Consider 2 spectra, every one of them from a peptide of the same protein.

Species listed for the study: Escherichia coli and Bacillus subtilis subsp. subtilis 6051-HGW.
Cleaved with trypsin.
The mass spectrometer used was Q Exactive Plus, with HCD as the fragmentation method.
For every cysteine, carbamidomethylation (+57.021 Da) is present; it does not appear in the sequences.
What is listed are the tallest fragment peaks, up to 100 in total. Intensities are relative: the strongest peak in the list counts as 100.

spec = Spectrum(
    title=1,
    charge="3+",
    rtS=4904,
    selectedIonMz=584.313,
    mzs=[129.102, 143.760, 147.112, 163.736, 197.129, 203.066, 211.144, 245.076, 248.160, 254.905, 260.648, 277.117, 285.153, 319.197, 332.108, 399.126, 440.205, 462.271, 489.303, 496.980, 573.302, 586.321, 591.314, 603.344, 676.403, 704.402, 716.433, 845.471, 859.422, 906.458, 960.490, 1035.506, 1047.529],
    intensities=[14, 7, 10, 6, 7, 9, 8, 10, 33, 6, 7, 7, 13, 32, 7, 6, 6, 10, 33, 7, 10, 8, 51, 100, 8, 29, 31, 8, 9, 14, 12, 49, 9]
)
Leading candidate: KSVFEISDEINGLATK
Conf.: high, 99%
Assigned peaks: y6 603.344 | b5 591.314 | b9 1035.506 | y5 489.303 | y2 248.160 | y3 319.197 | y7 716.433 | b6 704.402 | b8 906.458 | y1-H2O 129.102 | int(ING) 285.153 | y9 960.490 | b5-H2O 573.302 | int(DE) 245.076 | y1 147.112 | b4 462.271 | y10 1047.529 | int(SD) 203.066 | y8 845.471 | y6-NH3 586.321 | a6 676.403 | int(SDE) 332.108 | int(FE) 277.117

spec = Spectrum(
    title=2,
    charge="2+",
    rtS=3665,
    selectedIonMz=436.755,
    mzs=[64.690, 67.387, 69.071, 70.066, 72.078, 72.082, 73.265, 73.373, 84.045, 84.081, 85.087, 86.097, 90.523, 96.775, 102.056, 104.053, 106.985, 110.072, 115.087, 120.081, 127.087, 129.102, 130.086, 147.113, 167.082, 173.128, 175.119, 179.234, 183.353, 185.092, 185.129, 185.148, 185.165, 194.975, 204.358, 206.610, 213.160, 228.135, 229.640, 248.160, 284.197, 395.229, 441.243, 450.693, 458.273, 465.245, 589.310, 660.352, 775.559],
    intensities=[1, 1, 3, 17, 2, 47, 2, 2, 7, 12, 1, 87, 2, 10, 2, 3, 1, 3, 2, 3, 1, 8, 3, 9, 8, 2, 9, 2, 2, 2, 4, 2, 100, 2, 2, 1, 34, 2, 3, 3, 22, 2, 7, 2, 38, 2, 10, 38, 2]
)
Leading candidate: VIAMPSVR
Conf.: fairly high, 90%
Assigned peaks: a2 185.165 | imm(L/I) 86.097 | imm(V) 72.082 | y4 458.273 | y6 660.352 | b2 213.160 | b3 284.197 | imm(P) 70.066 | y5 589.310 | y1 175.119 | int(PS-H2O) 167.082 | y4-NH3 441.243 | int(IA) 185.129 | imm(M) 104.053 | y4(2+) 229.640 | int(PS) 185.092

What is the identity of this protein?
Dihydrolipoyllysine-residue acetyltransferase component of pyruvate dehydrogenase complex (pdhC, P21883, Bacillus subtilis).

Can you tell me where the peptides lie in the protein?
VIAMPSVR (140-147), KSVFEISDEINGLATK (327-342).

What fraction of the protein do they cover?
Covered: 24 of 442 residues = 5%.